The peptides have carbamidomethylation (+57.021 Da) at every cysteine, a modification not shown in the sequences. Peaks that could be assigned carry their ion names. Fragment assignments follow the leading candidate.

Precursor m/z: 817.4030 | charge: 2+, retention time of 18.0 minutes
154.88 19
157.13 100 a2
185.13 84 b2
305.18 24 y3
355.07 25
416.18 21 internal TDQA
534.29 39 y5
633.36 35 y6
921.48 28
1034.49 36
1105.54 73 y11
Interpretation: AITDQANTADVTQASK (probable, 90%)
Modifications: none
Chemical formula: C66H112N20O28
Mass error: -2.5 ppm
Intensity explained: 78%
Cleavages seen: 5 of 15
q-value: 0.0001
Source protein: Holdfast attachment protein D (hfaD, Q45977)
Taxon: Caulobacter vibrioides
Measured neutral mass: 1632.791 Da

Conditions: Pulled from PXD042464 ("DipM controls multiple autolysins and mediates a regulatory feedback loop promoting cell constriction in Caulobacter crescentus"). Taxon: Caulobacter vibrioides. Conditions of this sample: strain: NA1000 derivative; material: cells; extract: anti-FLAG co-immunoprecipitation after formaldehyde crosslinking. The sample was digested using trypsin. Instrument and fragmentation method: Q Exactive Plus, HCD.